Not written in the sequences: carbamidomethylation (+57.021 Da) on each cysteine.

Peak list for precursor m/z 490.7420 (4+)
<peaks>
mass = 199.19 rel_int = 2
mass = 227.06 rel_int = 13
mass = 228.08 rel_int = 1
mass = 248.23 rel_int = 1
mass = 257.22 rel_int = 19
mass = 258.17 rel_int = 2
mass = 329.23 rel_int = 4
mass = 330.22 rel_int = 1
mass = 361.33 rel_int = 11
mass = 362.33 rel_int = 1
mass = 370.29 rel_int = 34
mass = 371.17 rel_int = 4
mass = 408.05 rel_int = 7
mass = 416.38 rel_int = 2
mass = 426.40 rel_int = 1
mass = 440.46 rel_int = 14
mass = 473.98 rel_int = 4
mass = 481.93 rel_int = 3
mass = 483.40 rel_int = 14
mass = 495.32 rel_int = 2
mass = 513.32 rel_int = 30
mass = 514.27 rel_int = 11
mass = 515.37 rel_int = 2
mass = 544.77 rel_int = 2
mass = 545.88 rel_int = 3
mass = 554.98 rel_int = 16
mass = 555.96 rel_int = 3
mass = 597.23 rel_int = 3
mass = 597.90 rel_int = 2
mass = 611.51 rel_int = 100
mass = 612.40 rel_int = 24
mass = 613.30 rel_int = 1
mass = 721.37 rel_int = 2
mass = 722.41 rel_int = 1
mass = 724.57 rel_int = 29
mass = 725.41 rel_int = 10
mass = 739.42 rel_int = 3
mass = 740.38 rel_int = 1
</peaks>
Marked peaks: y3 +PGR = 329.23; y4 +S = 416.38; y5 +P = 513.32; y5++ = 257.22; y7 +PE = 739.42; b10++ = 554.98; b11++ +L = 611.51; b12+++ +P = 440.46; b13++ +E = 724.57; b13+++ = 483.40; y7-H2O = 721.37; y7++ or b10+++ = 370.29; y5 iso1 = 514.27; y7-H2O iso1 = 722.41; y7 iso1 = 740.38
Possible identities:
1. HGGGLHDWTFLPEPSPGR 0.90
PTMs: none
Elemental formula: C89H126N26O25
Matched intensity: 73%
Residues the ladder does not order: H1-F10, P16-R18

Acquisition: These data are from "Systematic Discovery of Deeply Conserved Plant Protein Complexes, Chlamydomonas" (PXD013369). Sample from Chlamydomonas reinhardtii. Experimental condition: run type: fraction series; strain: UTEX 2337 (cell wall-less); material: whole cells; extract: nuclear extract (CelLytic PN kit); method: size exclusion fractionation (BioSep-SEC-s4000), Orbitrap Fusion; fraction: 27. Enzyme: trypsin. Fragments were measured at unit resolution, so match them within 0.5 m/z.